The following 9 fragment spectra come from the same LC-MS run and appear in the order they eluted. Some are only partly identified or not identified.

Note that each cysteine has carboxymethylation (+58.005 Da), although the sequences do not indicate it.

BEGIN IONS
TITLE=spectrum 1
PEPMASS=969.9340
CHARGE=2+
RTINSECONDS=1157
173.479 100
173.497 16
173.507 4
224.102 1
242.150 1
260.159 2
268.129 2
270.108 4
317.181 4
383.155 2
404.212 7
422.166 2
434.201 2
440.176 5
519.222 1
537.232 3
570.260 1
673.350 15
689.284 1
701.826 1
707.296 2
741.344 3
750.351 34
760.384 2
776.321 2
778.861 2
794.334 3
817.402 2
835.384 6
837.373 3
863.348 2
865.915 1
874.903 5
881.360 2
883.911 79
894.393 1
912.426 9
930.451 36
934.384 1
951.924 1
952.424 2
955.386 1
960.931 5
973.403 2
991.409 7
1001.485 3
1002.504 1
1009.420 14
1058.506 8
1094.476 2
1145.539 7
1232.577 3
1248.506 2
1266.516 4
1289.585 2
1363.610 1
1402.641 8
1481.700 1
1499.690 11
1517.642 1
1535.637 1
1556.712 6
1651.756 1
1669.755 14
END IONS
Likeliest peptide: DGPP(ox)GPP(ox)GSSGAP(ox)GSP(ox)GVSGP(ox)K
Confidence: 0.75
Also possible: none found
Identified fragments: 260.159 is y2 | 317.181 is y3 | 404.212 is y4 | 673.350 is y7 | 760.384 is y8 | 817.402 is y9 | 930.451 is y10 | 1001.485 is y11 | 1058.506 is y12 | 1145.539 is y13 | 1232.577 is y14 | 1289.585 is y15 | 1402.641 is y16 | 701.826 is y16++ | 1499.690 is y17 | 750.351 is y17++ | 1556.712 is y18 | 778.861 is y18++ | 1669.755 is y19 | 835.384 is y19++ | 883.911 is y20++ | 912.426 is y21++ | 270.108 is b3 | 383.155 is b4 | 440.176 is b5 | 537.232 is b6 | 707.296 is b8 | 794.334 is b9 | 881.360 is b10 | 1009.420 is b12 | 1266.516 is b15 | 242.150 is y2-H2O | 741.344 is y17-H2O++ | 1651.756 is y19-H2O | 874.903 is y20-H2O++ | 422.166 is b5-H2O | 519.222 is b6-H2O | 689.284 is b8-H2O | 776.321 is b9-H2O | 863.348 is b10-H2O | 991.409 is b12-H2O | 1248.506 is b15-H2O | 1517.642 is b18-H2O | 960.931 is parent-H2O++ | 268.129 is GPP(ox) internal

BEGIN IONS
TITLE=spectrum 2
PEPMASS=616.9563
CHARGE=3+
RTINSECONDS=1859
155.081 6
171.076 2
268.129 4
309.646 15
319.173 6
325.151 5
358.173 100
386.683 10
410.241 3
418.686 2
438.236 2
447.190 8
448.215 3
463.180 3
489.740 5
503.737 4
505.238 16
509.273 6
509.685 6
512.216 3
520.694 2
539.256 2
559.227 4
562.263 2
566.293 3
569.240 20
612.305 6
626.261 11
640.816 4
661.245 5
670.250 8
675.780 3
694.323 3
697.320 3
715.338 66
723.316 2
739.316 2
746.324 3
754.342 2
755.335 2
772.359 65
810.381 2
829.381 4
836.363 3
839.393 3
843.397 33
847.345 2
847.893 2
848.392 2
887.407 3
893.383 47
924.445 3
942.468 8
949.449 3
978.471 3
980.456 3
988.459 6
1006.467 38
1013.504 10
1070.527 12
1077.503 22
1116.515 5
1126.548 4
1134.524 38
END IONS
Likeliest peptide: GPP(ox)GPM(ox)GPP(ox)GLAGPP(ox)GESGR
Confidence: 0.55
Also possible: GPP(ox)GP(ox)MGPP(ox)GLAGPP(ox)GESGR, probability 0.30
Same sequence; the site is what is uncertain.
Identified fragments (top candidate): 319.173 is y3 | 448.215 is y4 | 505.238 is y5 | 309.646 is y6++ | 715.338 is y7 | 358.173 is y7++ | 772.359 is y8 | 386.683 is y8++ | 843.397 is y9 | 1013.504 is y11 | 1126.548 is y12 | 612.305 is y13++ | 640.816 is y14++ | 847.893 is y18++ | 155.081 is b2 | 268.129 is b3 | 325.151 is b4 | 569.240 is b6 | 626.261 is b7 | 723.316 is b8 | 836.363 is b9 | 893.383 is b10 | 1006.467 is b11 | 1077.503 is b12 | 1134.524 is b13 | 754.342 is y8-H2O | 755.335 is y8-NH3 | 562.263 is b7-CH4SO | 829.381 is b10-CH4SO | 942.468 is b11-CH4SO | 988.459 is b11-H2O | 1070.527 is b13-CH4SO | 1116.515 is b13-H2O | 978.471 is a11 | 171.076 is P(ox)G internal | 509.273 is PP(ox)GLAG internal | 512.216 is PP(ox)GPM(ox) internal | 848.392 is y18++ M+1

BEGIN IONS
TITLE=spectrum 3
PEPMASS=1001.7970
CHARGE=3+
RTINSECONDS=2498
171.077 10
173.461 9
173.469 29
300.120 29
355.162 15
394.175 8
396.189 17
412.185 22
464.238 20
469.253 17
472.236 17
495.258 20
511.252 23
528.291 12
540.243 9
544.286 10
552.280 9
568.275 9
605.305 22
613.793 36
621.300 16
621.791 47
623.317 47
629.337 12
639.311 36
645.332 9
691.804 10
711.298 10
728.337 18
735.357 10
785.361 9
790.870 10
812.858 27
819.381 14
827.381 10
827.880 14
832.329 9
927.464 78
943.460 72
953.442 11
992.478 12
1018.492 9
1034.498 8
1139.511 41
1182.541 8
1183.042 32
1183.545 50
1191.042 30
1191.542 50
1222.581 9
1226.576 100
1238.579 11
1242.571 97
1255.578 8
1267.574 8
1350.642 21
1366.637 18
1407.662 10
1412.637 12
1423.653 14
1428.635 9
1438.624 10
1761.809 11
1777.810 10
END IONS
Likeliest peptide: GP(ox)P(ox)GAVGAP(ox)GPQGFQGPAGEP(ox)GEP(ox)GQTGPAGAR
Confidence: 0.25
Also possible: none found
Identified fragments: 528.291 is y6 | 629.337 is y7 | 927.464 is y10 | 464.238 is y10++ | 1226.576 is y13 | 613.793 is y13++ | 1412.637 is y15 | 790.870 is y17++ | 819.381 is y18++ | 1183.042 is y25++ | 171.077 is b2 | 412.185 is b5 | 511.252 is b6 | 568.275 is b7 | 639.311 is b8 | 1034.498 is b12 | 1238.579 is b14 | 1366.637 is b15 | 1423.653 is b16 | 1777.810 is b20 | 394.175 is b5-H2O | 621.300 is b8-H2O | 300.120 is GEP(ox) internal | 355.162 is P(ox)P(ox)GA internal | 396.189 is P(ox)GPQ internal | 1183.545 is y25++ M+1

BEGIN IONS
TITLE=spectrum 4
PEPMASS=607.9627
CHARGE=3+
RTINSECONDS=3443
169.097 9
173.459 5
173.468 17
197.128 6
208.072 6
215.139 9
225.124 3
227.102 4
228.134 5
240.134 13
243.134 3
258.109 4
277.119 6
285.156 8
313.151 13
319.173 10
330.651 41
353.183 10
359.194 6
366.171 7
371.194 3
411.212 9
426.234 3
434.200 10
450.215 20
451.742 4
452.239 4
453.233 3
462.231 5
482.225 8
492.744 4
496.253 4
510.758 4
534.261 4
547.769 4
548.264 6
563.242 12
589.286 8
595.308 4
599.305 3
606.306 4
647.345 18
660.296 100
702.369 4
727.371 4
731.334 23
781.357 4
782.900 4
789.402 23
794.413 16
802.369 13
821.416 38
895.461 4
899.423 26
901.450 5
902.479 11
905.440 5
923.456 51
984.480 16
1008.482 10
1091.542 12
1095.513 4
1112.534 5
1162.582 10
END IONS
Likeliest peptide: KEM(diox)LLFEPAAPEDSGR
Confidence: 0.85
Also possible: none found
Molecular formula: C78H124N20O28S
Monoisotopic mass: 1820.8615 Da
Precursor error: +2.6 ppm
Bonds covered: 10 of 15
Identified fragments: 319.173 is y3 | 434.200 is y4 | 563.242 is y5 | 660.296 is y6 | 330.651 is y6++ | 731.334 is y7 | 366.171 is y7++ | 802.369 is y8 | 899.423 is y9 | 450.215 is y9++ | 534.261 is b4 | 647.345 is b5 | 794.413 is b6 | 923.456 is b7 | 462.231 is b7++ | 510.758 is b8++ | 1091.542 is b9 | 1162.582 is b10 | 240.134 is b2-H2O | 905.440 is b7-H2O | 895.461 is a7 | 169.097 is PA internal | 227.102 is EP internal | 277.119 is FE internal

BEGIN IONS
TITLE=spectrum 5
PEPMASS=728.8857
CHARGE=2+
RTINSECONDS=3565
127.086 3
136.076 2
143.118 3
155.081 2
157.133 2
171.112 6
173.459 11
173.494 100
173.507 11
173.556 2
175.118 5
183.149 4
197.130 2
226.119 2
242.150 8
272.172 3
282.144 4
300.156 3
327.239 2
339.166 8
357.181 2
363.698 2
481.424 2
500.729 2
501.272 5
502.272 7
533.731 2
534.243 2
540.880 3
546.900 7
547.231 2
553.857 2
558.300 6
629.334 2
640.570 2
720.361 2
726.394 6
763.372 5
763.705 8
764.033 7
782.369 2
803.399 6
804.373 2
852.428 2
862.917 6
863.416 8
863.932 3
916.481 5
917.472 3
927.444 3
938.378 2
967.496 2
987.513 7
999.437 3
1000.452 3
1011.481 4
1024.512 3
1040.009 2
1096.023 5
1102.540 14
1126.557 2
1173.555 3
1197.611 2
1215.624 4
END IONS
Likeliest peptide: VAAIDALNN(deam)GELQK
Confidence: 0.70
Also possible: VAAIDALN(deam)NGELQK, probability 0.15
Same sequence; the site is what is uncertain.
Identified fragments (top candidate): 803.399 is y7 | 916.481 is y8 | 987.513 is y9 | 1102.540 is y10 | 1215.624 is y11 | 171.112 is b2 | 242.150 is b3 | 1197.611 is y11-H2O | 143.118 is a2

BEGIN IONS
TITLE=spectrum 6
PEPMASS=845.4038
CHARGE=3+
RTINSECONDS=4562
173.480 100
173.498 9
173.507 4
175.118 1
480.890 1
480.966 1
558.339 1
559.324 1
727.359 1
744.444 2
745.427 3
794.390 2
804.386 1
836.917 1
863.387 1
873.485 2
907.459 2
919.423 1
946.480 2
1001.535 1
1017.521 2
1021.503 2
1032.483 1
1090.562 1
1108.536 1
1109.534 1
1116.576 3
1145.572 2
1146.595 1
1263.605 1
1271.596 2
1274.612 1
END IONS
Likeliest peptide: TRPEFYLNSYM(ox)DQQSVVN(deam)AVR
Confidence: 0.60
Also possible: TRPEFYLNSYM(ox)DQQ(deam)SVVNAVR, probability 0.25
Same sequence; the site is what is uncertain.
Identified fragments (top candidate): 175.118 is y1 | 559.324 is y5 | 745.427 is y7 | 873.485 is y8 | 1001.535 is y9 | 1116.576 is y10 | 1263.605 is y11 | 794.390 is b6 | 907.459 is b7 | 1021.503 is b8 | 1108.536 is b9 | 1271.596 is b10 | 1109.534 is b9 M+1

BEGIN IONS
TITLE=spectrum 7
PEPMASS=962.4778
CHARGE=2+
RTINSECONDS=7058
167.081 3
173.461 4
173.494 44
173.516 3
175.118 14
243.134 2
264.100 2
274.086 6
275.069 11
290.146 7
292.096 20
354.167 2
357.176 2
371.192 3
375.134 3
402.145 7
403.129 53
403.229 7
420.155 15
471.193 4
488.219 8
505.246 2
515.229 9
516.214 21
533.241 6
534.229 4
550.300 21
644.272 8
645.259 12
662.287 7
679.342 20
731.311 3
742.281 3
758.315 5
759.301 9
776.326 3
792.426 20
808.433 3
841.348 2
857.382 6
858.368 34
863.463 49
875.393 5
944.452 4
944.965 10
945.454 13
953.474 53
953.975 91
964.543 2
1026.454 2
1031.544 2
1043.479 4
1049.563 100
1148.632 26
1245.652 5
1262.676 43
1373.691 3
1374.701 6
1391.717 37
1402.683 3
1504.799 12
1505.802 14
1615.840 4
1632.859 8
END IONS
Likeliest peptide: QM(diox)QLENVSVALEFLDR
Confidence: 0.90
Also possible: none found
Molecular formula: C82H134N22O29S
Monoisotopic mass: 1922.9408 Da
Precursor error: +0.1 ppm
Bonds covered: 13 of 15
Identified fragments: 175.118 is y1 | 290.146 is y2 | 403.229 is y3 | 550.300 is y4 | 679.342 is y5 | 792.426 is y6 | 863.463 is y7 | 1049.563 is y9 | 1148.632 is y10 | 1262.676 is y11 | 1391.717 is y12 | 1504.799 is y13 | 1632.859 is y14 | 292.096 is b2 | 420.155 is b3 | 533.241 is b4 | 662.287 is b5 | 776.326 is b6 | 875.393 is b7 | 1031.544 is y9-H2O | 1245.652 is y11-NH3 | 1374.701 is y12-NH3 | 1615.840 is y14-NH3 | 274.086 is b2-H2O | 275.069 is b2-NH3 | 402.145 is b3-H2O | 403.129 is b3-NH3 | 515.229 is b4-H2O | 516.214 is b4-NH3 | 644.272 is b5-H2O | 645.259 is b5-NH3 | 758.315 is b6-H2O | 759.301 is b6-NH3 | 857.382 is b7-H2O | 858.368 is b7-NH3 | 1043.479 is b9-H2O | 264.100 is a2 | 505.246 is a4 | 953.474 is parent-H2O++ | 243.134 is LE internal | 357.176 is LEN internal | 371.192 is QLE internal | 953.975 is parent-H2O++ M+1 | 1505.802 is y13 M+1

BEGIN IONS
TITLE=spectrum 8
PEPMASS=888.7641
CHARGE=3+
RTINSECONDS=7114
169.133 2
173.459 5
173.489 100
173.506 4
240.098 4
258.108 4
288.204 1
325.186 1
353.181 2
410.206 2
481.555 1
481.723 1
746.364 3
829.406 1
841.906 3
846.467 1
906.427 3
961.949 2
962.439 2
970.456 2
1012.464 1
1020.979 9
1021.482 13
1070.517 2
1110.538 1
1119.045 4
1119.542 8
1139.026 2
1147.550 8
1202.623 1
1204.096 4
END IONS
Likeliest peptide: EQLGPVTQEFW(diox)DNLEKETEALR
Confidence: 0.85
Also possible: none found
Molecular formula: C116H178N30O42
Monoisotopic mass: 2663.2715 Da
Precursor error: -0.4 ppm
Bonds covered: 10 of 21
Identified fragments: 288.204 is y2 | 846.467 is y7 | 841.906 is y13++ | 906.427 is y14++ | 970.456 is y15++ | 1020.979 is y16++ | 1070.517 is y17++ | 1119.045 is y18++ | 1147.550 is y19++ | 1204.096 is y20++ | 258.108 is b2 | 961.949 is y15-NH3++ | 1012.464 is y16-NH3++ | 1110.538 is y18-NH3++ | 240.098 is b2-H2O | 353.181 is b3-H2O | 410.206 is b4-H2O | 1021.482 is y16++ M+1 | 1119.542 is y18++ M+1

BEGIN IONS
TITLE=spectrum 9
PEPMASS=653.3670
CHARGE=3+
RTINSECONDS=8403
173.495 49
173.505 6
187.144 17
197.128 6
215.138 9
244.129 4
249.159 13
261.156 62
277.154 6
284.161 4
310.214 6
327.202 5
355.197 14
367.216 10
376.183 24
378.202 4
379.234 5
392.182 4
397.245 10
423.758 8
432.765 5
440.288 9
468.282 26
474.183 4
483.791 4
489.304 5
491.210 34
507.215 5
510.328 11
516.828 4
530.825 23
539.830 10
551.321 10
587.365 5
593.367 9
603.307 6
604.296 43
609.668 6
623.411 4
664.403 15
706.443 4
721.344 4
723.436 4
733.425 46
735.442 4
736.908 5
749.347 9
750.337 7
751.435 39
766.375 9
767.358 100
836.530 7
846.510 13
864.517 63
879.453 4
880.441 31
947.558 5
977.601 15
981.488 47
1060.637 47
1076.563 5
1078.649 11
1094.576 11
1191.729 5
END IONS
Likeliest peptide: LPSGLPVSLLTLYLDN(deam)NK
Confidence: 0.90
Also possible: none found
Molecular formula: C90H148N20O28
Monoisotopic mass: 1957.0772 Da
Precursor error: +1.0 ppm
Bonds covered: 12 of 17
Identified fragments: 261.156 is y2 | 376.183 is y3 | 491.210 is y4 | 604.296 is y5 | 767.358 is y6 | 880.441 is y7 | 981.488 is y8 | 1094.576 is y9 | 355.197 is b4 | 468.282 is b5 | 664.403 is b7 | 751.435 is b8 | 864.517 is b9 | 977.601 is b10 | 1078.649 is b11 | 1191.729 is b12 | 244.129 is y2-NH3 | 474.183 is y4-NH3 | 749.347 is y6-H2O | 750.337 is y6-NH3 | 1076.563 is y9-H2O | 736.908 is y13-H2O++ | 733.425 is b8-H2O | 846.510 is b9-H2O | 1060.637 is b11-H2O | 327.202 is a4 | 440.288 is a5 | 723.436 is a8 | 836.530 is a9 | 187.144 is LT-CO internal | 197.128 is PV internal | 215.138 is LT internal | 249.159 is LY-CO internal | 277.154 is LY internal | 284.161 is PVS internal | 310.214 is LPV internal | 378.202 is TLY internal | 392.182 is YLD internal | 397.245 is LPVS internal | 510.328 is PVSLL internal | 551.321 is PSGLPV internal

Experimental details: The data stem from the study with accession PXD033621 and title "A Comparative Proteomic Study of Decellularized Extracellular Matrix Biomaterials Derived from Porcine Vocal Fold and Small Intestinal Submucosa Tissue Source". The specimen is from Sus scrofa. Recorded for this sample: material: small intestinal submucosa; treatment: decellularized (commercial). For digestion, trypsin was used. The measurements were made on Orbitrap Fusion.